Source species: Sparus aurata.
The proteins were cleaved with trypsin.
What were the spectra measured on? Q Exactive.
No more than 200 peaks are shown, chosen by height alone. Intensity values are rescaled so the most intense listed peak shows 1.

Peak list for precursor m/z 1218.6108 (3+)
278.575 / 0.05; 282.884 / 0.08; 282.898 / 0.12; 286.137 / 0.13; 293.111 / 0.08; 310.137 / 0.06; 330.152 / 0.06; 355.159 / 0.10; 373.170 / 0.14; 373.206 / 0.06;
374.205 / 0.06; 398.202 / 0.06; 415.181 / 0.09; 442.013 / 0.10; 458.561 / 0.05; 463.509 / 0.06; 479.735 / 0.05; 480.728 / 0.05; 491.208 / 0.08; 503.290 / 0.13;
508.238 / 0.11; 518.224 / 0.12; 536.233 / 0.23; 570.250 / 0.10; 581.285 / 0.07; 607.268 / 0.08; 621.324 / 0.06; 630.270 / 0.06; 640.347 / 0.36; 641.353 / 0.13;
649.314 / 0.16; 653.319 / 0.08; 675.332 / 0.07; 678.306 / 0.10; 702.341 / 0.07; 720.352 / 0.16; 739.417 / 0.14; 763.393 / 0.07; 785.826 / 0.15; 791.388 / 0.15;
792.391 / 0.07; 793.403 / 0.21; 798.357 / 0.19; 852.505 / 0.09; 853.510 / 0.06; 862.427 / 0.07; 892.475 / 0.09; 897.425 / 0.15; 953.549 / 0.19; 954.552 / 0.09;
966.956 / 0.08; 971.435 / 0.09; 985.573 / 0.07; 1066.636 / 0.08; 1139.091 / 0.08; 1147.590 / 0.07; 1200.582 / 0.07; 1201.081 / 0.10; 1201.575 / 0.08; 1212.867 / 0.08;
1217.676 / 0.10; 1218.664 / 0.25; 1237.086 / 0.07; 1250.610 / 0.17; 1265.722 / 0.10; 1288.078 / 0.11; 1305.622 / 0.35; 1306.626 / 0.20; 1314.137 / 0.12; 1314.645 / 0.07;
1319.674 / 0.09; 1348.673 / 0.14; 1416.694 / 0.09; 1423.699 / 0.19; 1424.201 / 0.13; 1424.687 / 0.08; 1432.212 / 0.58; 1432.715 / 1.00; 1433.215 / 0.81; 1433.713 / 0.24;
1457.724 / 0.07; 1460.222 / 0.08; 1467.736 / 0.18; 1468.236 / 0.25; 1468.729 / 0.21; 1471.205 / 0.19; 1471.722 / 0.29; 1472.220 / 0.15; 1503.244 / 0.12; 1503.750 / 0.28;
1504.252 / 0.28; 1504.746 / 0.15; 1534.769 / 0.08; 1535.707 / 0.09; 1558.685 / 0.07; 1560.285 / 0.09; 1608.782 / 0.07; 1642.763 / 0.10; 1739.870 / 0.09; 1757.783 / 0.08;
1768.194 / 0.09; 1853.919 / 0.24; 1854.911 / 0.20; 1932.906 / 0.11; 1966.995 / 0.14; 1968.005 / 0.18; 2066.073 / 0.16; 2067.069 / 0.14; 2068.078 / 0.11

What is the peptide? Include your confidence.
SGVEYIAAPAGSAADEVVINAC(cam)NEQAITLVHTNLR
ID confidence: near certain

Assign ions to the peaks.
y4 at 503.290, y5 at 640.347, y6 at 739.417, y7 at 852.505, y8 at 953.549, y9 at 1066.636, y11 at 1265.722, y15 at 1739.870, y16 at 1853.919, y17 at 1966.995, y18 at 2066.073, y20^2+ at 1147.590, y24^2+ at 1319.674, y27^2+ at 1432.212, y28^2+ at 1467.736, y29^2+ at 1503.244, b4 at 373.170, b5 at 536.233, b6 at 649.314, b7 at 720.352, b8 at 791.388, y20-NH3^2+ at 1139.091, y27-NH3^2+ at 1423.699, b4-H2O at 355.159, b5-H2O at 518.224, b7-H2O at 702.341, a5 at 508.238, a6 at 621.324, a8 at 763.393, internal-GVE at 286.137, internal-EY at 293.111, internal-ADEV at 415.181, y5 13C at 641.353, b8 13C at 792.391, y7 13C at 853.510, y8 13C at 954.552, y27-NH3^2+ 13C at 1424.201, y27^2+ 13C at 1432.715, y27^2+ 13C2 at 1433.215, y27^2+ 13C3 at 1433.713, y28^2+ 13C at 1468.236, y28^2+ 13C2 at 1468.729, y29^2+ 13C at 1503.750, y29^2+ 13C2 at 1504.252, y29^2+ 13C3 at 1504.746, y16 13C at 1854.911, y17 13C at 1968.005, y18 13C at 2067.069, y18 13C2 at 2068.078

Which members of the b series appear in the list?
b4, b5, b6, b7 and b8.

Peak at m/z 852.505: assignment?
The ion at m/z 852.505 is y7, corresponding to the last 7 residues (LVHTNLR), charge 1+.